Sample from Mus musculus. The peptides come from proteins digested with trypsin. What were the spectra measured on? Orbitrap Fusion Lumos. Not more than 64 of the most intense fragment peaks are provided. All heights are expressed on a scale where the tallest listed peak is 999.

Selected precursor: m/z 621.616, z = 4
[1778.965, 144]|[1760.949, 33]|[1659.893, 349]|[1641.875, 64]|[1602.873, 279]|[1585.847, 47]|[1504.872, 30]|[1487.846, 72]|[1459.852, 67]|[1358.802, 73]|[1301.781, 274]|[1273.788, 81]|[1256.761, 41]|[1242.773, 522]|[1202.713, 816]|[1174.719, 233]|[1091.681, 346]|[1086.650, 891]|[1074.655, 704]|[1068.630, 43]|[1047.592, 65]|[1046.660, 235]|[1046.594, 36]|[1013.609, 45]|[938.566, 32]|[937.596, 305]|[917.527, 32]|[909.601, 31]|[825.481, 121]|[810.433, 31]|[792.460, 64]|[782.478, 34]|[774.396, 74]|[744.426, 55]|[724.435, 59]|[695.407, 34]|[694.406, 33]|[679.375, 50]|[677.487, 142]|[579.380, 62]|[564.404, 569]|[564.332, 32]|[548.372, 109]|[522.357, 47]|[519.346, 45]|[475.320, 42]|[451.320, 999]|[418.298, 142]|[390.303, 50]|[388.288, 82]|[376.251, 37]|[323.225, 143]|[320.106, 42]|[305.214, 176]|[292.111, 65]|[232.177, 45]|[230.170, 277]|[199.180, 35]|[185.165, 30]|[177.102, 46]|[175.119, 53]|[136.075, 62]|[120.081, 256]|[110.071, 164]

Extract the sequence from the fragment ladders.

In neutral form, the 4+ precursor at m/z 621.616 has a mass of 2482.435 Da.

y ladder from the C-terminus, baseline water + proton = 19.018:
y1 451.320: +432.302 = K(+304.21)
y2 564.404: +113.084 = L/I
y3 677.487: +113.083 = L/I
Interval from the last y ion to the full peptide (MH+): 1805.96 = a gap of unknown composition

b series, read from the N-terminus, starting from a proton (1.007):
b? 937.596: +936.589 = a gap of unknown composition
b? 1074.655: +137.059 = H
b? 1202.713: +128.058 = Q
b? 1301.781: +99.068 = V
b? 1358.802: +57.021 = G
b? 1487.846: +129.044 = E
b? 1602.873: +115.027 = D
b? 1659.893: +57.020 = G

From b 1659.893, y 677.487 and the neutral mass: 147.07 = F

These singly charged ions give only part of the sequence: <gap 936.589>HQVGEDGFLLK[+304.2071]. Mass does not tell L from I, so L stands for either.

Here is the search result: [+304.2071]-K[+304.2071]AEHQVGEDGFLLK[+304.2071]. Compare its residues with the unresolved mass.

936.589 = [+304.2071]-K[+304.2071]AE (calculated 936.589)
Calculated mass 2482.437 Da; observed 2482.435 Da.

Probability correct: 0.98
What each peak is: 110.071 [imm(H)]; 120.081 [imm(F)]; 305.214 [intact tag]; 451.320 [y1]; 564.404 [y2]; 677.487 [y3]; 744.426 [b8^2]; 909.601 [a3]; 937.596 [b3]; 1046.660 [a4]; 1074.655 [b4]; 1174.719 [a5]; 1202.713 [b5]; 1273.788 [a6]; 1301.781 [b6]; 1358.802 [b7]; 1459.852 [a8]; 1487.846 [b8]; 1585.847 [b9-NH3]; 1602.873 [b9]; 1641.875 [b10-H2O]; 1659.893 [b10]